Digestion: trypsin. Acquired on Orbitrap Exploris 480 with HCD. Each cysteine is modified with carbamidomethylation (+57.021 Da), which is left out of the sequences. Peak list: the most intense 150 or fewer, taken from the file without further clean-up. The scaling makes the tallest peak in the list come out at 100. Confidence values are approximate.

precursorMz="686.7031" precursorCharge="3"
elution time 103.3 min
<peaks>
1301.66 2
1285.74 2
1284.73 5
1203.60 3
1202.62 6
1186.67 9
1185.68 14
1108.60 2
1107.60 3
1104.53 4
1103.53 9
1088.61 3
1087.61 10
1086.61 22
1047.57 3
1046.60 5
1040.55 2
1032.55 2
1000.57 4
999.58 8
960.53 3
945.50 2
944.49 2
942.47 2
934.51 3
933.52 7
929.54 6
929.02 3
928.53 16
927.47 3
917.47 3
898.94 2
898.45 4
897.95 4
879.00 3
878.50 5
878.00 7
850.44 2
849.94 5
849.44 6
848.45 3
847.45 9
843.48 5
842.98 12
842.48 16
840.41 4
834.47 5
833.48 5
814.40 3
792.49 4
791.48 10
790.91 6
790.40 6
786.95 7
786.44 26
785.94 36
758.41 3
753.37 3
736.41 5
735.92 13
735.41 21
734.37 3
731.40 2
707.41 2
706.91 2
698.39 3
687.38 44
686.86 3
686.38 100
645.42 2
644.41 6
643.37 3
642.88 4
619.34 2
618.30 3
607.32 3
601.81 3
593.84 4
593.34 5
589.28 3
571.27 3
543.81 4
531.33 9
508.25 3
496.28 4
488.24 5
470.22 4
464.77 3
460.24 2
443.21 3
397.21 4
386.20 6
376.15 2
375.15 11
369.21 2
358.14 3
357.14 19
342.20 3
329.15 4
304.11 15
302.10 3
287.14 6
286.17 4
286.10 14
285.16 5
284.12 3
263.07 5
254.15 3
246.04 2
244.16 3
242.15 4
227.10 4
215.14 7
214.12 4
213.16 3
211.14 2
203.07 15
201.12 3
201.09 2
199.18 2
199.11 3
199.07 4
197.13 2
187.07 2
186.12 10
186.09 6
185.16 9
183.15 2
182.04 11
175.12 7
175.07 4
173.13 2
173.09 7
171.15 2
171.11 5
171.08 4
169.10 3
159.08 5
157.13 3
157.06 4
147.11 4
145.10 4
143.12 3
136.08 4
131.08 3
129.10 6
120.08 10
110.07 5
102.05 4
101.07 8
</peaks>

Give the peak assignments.
y1 +R	175.12
y5	531.33
y6 +L	644.41
y7 +F	791.48
y8 +H	928.53
y8++	464.77
y9 +A	999.58
y10 +S	1086.61
y10++	543.81
y11 +V	1185.68
y11++	593.34
y12 +V	1284.73
y12++	642.88
y13++ +Q	706.91
y14++ +G	735.41
y15++ +T	785.94
y16++ +L	842.48
y17++ +A	878.00
b2 +SD	203.07
b3 +T	304.11
b4 +A	375.15
b5 +L	488.24
b6 +T	589.28
y13-NH3++	698.39
y16-H2O++	833.48
b3-H2O	286.10
b4-H2O	357.14
b5-H2O	470.22
b6-H2O	571.27
a2	175.07
a5	460.24
internal TG-CO	131.08
internal LG-CO	143.12
internal TA-CO	145.10
internal TG	159.08
internal LG	171.11
internal TA	173.09
internal VI-CO	185.16
internal GQ	186.09
internal LT-H2O	197.13
internal VI	213.16
internal LT	215.14
internal GQV	285.16
internal TAL	286.17
internal TGQ	287.14
internal TGQV	386.20
imm Q	101.07
imm H	110.07
imm F	120.08
b4-H2O M+1	358.14
b4 M+1	376.15
y11++ M+1	593.84
y6 M+1	645.42
y13++ M+1	707.41
y14++ M+1	735.92
y15++ M+1	786.44
y15++ M+2	786.95
y7 M+1	792.49
y16++ M+1	842.98
y16++ M+2	843.48
y17++ M+1	878.50
y8 M+1	929.54
y10 M+1	1087.61
y10 M+2	1088.61
y11 M+1	1186.67
y12 M+1	1285.74

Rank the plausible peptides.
{"SDTALTGQVVSAHFLGSVIR": "99%"}
Likely also present: DM(ox)GGTPDLM(ox)FIIDTNKEK/3 at m/z 686.32, with y1 147.11, b2 263.07, y5 619.34, y6 734.37, y7 847.45, y8 960.53, y9 1107.60